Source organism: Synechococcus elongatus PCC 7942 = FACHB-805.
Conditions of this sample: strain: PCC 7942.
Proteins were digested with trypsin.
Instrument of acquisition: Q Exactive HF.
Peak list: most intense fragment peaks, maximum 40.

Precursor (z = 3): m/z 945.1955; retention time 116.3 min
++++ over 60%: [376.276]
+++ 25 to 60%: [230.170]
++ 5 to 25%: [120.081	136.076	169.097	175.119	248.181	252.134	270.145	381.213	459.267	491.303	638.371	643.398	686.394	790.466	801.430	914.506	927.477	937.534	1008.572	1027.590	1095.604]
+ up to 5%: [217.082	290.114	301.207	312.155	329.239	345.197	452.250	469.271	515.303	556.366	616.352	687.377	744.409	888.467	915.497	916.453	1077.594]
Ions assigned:
| m/z | ion |
|---|---|
| 230.170 | whole tag |
| 1095.604 | b8+ |
| 120.081 | F immonium |
| 175.119 | y1+ |
| 790.466 | b5+ |
| 1008.572 | b7+ |
| 459.267 | y4+ |
| 252.134 | int(PAT-H2O) |
| 937.534 | b6+ |
| 686.394 | y6+ |
| 914.506 | y8+ |
| 1027.590 | y9+ |
| 643.398 | b4+ |
| 270.145 | int(PAT) |
| 1077.594 | b8-H2O+ |
| 556.366 | b3+ |
| 329.239 | b1+ |
Call: [TMT6plex]-VVQSFFASPATLDTLLLDINGQVR, 0.99
Calculated mass: 2832.5588 Da
Intensity explained: 44%
Bond coverage: 12 of 23
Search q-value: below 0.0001
From protein: Type IV pilus assembly protein PilO (Synpcc7942_2451, Q31KD8)
Residues: 100-123
Taxon: Synechococcus elongatus
Stretches of unproven order: V2-Q3, P9-L15, L17-D18, I19-N20, G21-V23